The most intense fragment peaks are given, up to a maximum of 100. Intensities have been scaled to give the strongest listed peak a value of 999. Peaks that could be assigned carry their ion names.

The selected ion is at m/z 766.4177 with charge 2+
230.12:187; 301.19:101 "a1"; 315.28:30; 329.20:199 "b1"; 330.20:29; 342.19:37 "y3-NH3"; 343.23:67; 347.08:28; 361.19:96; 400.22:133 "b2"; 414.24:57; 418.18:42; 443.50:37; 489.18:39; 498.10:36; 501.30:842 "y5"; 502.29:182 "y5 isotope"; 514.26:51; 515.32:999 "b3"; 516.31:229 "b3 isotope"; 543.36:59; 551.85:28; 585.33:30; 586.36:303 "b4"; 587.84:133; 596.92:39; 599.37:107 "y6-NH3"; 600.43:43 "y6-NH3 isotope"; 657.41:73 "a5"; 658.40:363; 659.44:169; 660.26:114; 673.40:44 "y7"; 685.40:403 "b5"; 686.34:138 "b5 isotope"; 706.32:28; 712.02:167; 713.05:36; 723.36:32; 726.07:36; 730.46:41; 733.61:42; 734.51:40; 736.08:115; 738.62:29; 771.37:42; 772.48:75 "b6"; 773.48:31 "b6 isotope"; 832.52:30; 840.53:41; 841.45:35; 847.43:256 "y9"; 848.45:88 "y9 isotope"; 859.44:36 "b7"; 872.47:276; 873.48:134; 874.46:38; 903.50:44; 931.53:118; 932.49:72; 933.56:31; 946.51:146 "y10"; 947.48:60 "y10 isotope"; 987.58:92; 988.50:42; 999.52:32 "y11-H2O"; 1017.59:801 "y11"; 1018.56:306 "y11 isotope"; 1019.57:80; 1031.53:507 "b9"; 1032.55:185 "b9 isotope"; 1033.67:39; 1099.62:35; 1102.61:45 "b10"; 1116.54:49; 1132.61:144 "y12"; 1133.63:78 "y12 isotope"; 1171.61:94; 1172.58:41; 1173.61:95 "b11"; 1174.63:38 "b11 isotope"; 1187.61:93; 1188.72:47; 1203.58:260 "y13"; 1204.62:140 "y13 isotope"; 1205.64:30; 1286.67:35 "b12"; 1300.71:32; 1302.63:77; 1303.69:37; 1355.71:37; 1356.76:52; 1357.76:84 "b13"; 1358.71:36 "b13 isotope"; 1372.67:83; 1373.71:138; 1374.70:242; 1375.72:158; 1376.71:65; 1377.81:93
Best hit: (+229.16)-VADAVSSGDAALAR - very strong, 99%
Modifications: a TMT 6/10/11-plex tag on the N-terminus
Formula: C61[13C]4H111N18[15N]O23
Precursor mass error: +0.2 ppm
Bonds covered: 12 of 13
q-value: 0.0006
Taxon: Pelagomonas calceolata
Order not fixed by the main ion series: G8-D9

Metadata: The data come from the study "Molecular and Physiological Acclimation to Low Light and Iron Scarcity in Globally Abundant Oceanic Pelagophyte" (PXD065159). Organism(s): Pelagomonas calceolata. The study examines how the marine pelagophyte Pelagomonas calceolata acclimates to combined iron and light limitation. Cultures grown at high or low light and iron replete, deplete, or iron-resupplied were sampled at day and night for TMT-labelled proteomics, pooled into five TMT 10-plex sets with internal reference channels and fractionated by high-pH chromatography. Recorded for this sample: strain: CCMP1756; material: cells; medium: Aquil synthetic seawater; mixed conditions: iron replete, deplete and resupply at high and low light, day and night, plus pooled reference; fraction: 4. Protease: trypsin. Fragmentation was carried out by CID, with LTQ Orbitrap Velos as the instrument. Low-resolution MS/MS; allow 0.5 m/z on fragment masses.